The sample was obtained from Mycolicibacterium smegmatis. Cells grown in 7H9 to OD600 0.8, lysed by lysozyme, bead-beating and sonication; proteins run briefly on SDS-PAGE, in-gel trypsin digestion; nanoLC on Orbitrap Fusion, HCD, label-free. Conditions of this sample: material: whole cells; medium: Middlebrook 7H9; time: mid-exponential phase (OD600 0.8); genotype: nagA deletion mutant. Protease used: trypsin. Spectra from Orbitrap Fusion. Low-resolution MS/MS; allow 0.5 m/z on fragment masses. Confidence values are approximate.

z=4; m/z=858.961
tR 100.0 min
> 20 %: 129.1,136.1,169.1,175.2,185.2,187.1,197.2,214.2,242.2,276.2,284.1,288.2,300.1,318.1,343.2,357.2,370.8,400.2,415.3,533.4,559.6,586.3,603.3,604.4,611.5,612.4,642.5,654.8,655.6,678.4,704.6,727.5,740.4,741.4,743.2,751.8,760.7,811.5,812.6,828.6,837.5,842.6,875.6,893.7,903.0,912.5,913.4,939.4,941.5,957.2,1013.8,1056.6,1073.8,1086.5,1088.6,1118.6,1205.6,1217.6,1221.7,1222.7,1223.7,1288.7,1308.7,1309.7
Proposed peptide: KLDAADLDVDKVADTLTGALVSPVITAHPTETR
How sure: confident
Other candidates: -
Elemental formula: C149H250N40O52 | Explained intensity: 54% | Protein's organism: Mycolicibacterium smegmatis
Fragment ions:
| m/z | ion |
|---|---|
| 603.3 | y(5) |
| 912.5 | y(8) |
| 611.5 | y(11)^2 |
| 1221.7 | y(11) |
| 842.6 | b(16)^2 |
| 941.5 | b(9) |
| 1222.7 | y(11)+i |
| 740.4 | y(6) |
| 1308.7 | y(12) |
| 642.5 | b(12)^2 |
| 903.0 | y(26)^3 |
| 913.4 | y(8)+i |
| 875.6 | y(17)^2 |
| 1056.6 | b(10) |
| 957.2 | b(19)^2 |
| 704.6 | y(13)^2 |
| 1309.7 | y(12)+i |
| 811.5 | y(7) |
| 604.4 | y(5)+i |
| 741.4 | y(6)+i |
| 370.8 | y(6)^2 |
| 1013.8 | b(20)^2 |
| 242.2 | b(2) |
| 400.2 | a(4) |
| 276.2 | y(2) |
| 357.2 | b(3) |
| 727.5 | b(7) |
| 586.3 | y(5)-NH3 |
| 214.2 | a(2) |
| 175.2 | y(1) |